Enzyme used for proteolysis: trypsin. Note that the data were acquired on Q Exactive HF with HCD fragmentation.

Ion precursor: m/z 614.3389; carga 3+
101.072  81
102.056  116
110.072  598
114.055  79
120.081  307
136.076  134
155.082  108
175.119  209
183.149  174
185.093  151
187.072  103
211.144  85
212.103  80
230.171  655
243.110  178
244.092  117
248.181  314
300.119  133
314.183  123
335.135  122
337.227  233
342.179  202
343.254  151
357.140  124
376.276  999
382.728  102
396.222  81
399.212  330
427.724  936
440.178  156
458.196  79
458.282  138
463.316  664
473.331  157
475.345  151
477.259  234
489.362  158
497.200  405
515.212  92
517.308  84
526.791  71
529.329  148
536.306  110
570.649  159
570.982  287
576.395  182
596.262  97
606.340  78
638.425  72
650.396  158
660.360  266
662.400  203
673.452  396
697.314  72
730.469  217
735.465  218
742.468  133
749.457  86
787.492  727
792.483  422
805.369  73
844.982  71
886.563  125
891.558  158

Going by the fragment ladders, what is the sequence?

Precursor (3+) at m/z 614.3389: neutral mass 1839.995 Da.

y fragments, read from the C-terminus, starting with one water and one proton (19.018):
y1 376.276: +357.258 = K(+229.16)
y2 463.316: +87.040 = S
y3 576.395: +113.079 = L/I
y4 673.452: +97.057 = P
y5 730.469: +57.017 = G
y6 787.492: +57.023 = G
y7 886.563: +99.071 = V
From the end of the y ladder to the whole peptide (MH+): 954.44 = a gap that this step does not resolve

b fragments, read from the N-terminus, starting with one proton (1.007):
b1 114.055: +113.048 = A with the terminal +42.01
b2 185.093: +71.038 = A
b3 300.119: +115.026 = D
b4 357.140: +57.021 = G
b5 458.196: +101.056 = T
b6 515.212: +57.016 = G

Between the cleavages of b 515.212 and y 886.563, by the precursor mass: 440.23 = a gap that this step does not resolve

Result: (ac)-AADGTG(440.23 Da)VGGPLSK(tmt), incomplete where a mass is shown. Any L could be I.

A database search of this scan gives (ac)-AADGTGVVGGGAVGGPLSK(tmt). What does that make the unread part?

The gap of 440.23 is VVGGGA, calculated 440.238.
Calculated mass 1839.989 Da; observed 1839.995 Da.

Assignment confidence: confident, 99%
Interpreted peaks: [(376.276, "y1"), (787.492, "y6"), (463.316, "y2"), (230.171, "intact tag"), (497.200, "b6-H2O"), (673.452, "y4"), (337.227, "y4(2+)"), (730.469, "y5"), (576.395, "y3"), (243.110, "internal GGGA"), (440.178, "b5-H2O"), (185.093, "b2"), (300.119, "b3"), (886.563, "y7"), (357.140, "b4"), (244.092, "internal ADG"), (596.262, "b7-H2O"), (515.212, "b6"), (212.103, "internal GGP"), (458.196, "b5"), (114.055, "b1")]